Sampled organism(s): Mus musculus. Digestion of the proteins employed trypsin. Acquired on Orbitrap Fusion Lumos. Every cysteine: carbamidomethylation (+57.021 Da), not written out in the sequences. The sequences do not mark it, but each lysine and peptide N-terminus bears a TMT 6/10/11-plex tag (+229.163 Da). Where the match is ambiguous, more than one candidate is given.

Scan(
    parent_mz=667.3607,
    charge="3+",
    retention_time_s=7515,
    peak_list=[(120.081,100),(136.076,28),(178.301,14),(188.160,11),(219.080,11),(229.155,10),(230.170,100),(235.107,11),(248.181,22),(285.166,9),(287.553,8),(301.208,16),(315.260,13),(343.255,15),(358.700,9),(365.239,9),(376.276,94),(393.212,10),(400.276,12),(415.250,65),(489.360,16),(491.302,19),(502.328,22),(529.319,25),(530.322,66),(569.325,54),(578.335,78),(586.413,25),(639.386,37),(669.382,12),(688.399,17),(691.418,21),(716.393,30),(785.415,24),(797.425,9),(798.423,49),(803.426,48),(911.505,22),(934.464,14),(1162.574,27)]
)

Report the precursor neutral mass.
1999.060 Da, which is the difference m/z − 1.00728 multiplied by 3.

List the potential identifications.
ANPGFSMLDFLSDK
Posterior probability: 99%

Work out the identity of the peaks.
  376.28 y1
  491.30 y2
  578.34 y3
  691.42 y4
  301.21 b1
  415.25 b2
  569.33 b4
  716.39 b5
  803.43 b6
  934.46 b7
  1162.57 b9
  785.42 b6-H2O
  688.40 a5
  219.08 int. SM
  235.11 int. FS
  120.08 F immonium
  230.17 tag ion

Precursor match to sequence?
With a calculated m/z of 667.3570, the error comes to +5.6 ppm.

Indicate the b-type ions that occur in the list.
b1, b2, b4, b5, b6, b7 and b9.

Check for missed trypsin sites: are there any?
No.